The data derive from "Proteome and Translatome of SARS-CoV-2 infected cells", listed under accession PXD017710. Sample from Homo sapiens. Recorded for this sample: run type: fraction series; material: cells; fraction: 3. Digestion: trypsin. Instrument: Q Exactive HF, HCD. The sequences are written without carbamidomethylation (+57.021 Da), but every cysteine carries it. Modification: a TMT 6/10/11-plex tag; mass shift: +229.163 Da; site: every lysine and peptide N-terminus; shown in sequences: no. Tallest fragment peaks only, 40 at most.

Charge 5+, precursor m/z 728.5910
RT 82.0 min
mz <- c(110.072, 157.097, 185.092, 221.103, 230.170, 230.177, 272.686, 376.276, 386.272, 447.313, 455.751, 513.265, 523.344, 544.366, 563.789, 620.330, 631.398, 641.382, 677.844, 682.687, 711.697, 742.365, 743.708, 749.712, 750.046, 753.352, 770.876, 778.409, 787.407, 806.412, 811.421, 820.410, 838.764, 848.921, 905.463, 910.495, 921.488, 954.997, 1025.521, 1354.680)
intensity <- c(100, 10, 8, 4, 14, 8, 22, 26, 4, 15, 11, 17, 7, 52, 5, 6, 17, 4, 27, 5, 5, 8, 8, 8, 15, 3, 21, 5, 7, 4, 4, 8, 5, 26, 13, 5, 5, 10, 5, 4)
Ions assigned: 376.276: y1 +K; 447.313: y2 +A; 544.366: y3 +P; 272.686: y3 2+; 631.398: y4 +S; 386.272: b1 +R; 910.495: b6; 455.751: b6 2+; 1025.521: b7 +D; 513.265: b7 2+; 563.789: b8 2+ +T; 620.330: b9 2+ +L; 1354.680: b10 +D; 677.844: b10 2+; 742.365: b11 2+ +E; 770.876: b12 2+ +G; 820.410: b13 2+ +V; 848.921: b14 2+ +G; 905.463: b15 2+ +L; 954.997: b16 2+ +V; 682.687: b17 3+ +H; 711.697: b18 3+ +S; 749.712: b19 3+ +N; 787.407: b20 3+ +I; 157.097: internal GV; 185.092: internal PS; 110.072: H immonium; 230.170: cleaved tag; 750.046: b19 3+ isotope
Best hit: RPTPNDDTLDEGVGLVHSNIATEHIPSPAK
How sure: very strong
Modified residues: only the fixed ones | Calculated mass: 3637.9106 Da | Error: +2.2 ppm | Bond coverage: 20 of 29 | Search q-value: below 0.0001 | Protein: Hydroxymethylglutaryl-CoA synthase, cytoplasmic (HMGCS1, Q01581) | Residues: 469-498 | Taxon: Homo sapiens | Measured neutral mass: 3637.919 Da